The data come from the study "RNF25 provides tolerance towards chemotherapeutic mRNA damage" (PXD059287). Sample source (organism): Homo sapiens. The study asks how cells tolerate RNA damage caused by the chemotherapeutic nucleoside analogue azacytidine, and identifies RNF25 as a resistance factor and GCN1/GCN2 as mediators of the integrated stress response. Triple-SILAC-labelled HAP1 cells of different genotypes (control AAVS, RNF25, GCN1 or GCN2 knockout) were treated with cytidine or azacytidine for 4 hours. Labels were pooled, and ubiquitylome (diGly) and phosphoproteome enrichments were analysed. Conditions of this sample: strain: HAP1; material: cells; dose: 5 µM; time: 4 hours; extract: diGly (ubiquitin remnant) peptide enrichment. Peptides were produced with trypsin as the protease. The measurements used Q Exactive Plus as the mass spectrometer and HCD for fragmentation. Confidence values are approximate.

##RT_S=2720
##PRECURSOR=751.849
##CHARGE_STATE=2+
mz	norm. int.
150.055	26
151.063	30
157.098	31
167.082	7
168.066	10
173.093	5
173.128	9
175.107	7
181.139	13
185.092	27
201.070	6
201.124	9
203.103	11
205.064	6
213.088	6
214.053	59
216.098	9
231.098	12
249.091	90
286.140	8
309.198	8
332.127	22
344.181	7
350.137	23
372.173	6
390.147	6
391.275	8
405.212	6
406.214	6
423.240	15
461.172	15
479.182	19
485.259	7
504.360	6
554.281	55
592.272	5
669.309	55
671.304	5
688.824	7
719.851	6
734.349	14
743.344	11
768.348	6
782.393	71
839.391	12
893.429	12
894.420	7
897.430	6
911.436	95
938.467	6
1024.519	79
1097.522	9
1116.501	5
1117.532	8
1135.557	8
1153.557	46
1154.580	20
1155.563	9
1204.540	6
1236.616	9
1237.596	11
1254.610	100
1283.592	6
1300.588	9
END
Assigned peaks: y1 181.14, b2-CH4SO 185.09, internal TE-CO 203.10, internal TE-H2O 213.09, internal TE 231.10, b2 249.09, b3-CH4SO 286.14, y2 309.20, b3-H2O 332.13, internal TEL 344.18, b3 350.14, y3-NH3 406.21, y3 423.24, b4-H2O 461.17, b4 479.18, internal ELEI 485.26, y4 554.28, y5 669.31, p-CH4SO^2 719.85, p-NH3^2 743.34, y6 782.39, y7-H2O 893.43, y7 911.44, y8 1024.52, y9-H2O 1135.56, y9 1153.56, y10 1254.61
Best match: TM(+15.99)TELEIDMNQR(+6.02) (99%)
Modifications: oxidation on M2 and a heavy SILAC label on R12 | Molecular formula: C53[13C]6H101N17O24S2 | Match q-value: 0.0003 | Protein: Ubiquitin carboxyl-terminal hydrolase 5 (USP5, P45974) | Location: 292-303 | Protein's organism: Homo sapiens | Observed mass: 1501.683 Da | Residues the ladder does not order: T1-M2